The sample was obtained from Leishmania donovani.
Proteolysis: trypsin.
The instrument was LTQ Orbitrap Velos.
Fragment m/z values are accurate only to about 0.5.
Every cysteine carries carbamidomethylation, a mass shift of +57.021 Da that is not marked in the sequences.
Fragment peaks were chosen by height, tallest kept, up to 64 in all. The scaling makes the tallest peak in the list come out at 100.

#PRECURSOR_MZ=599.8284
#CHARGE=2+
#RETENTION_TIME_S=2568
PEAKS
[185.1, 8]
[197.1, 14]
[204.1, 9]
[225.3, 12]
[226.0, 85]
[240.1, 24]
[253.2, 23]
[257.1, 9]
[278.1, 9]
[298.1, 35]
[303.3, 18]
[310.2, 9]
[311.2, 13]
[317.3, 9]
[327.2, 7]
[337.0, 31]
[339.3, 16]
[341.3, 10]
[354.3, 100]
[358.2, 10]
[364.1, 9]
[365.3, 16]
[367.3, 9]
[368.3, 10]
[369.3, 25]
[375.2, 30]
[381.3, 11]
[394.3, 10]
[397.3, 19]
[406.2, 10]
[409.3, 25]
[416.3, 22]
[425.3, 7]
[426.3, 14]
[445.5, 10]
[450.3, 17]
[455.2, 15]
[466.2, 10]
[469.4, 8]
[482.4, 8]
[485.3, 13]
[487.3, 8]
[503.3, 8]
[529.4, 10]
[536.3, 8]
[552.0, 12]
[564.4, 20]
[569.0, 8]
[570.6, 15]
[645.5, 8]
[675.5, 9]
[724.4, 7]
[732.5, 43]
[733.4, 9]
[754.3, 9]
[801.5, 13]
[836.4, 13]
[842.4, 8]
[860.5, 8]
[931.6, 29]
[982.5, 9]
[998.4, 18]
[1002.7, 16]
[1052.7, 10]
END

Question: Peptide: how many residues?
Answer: A total of 12 residues.

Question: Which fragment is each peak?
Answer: 645.5 y6; 732.5 y7 +S; 860.5 y8 +Q; 931.6 y9 +A; 1002.7 y10 +A; 197.1 b2 +VP; 339.3 b4 +AA; 1052.7 b11; 842.4 y8-H2O; 450.3 b5-NH3; 536.3 b6-H2O; 311.2 a4; 733.4 y7 M+1

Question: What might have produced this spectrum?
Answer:
1. VPAAQSAEAQVK - 99%

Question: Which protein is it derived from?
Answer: Protein kinase domain family protein (CGC21_6065, A0A3S7X8Z8), residues 364 to 375 (shared; other genes: 1).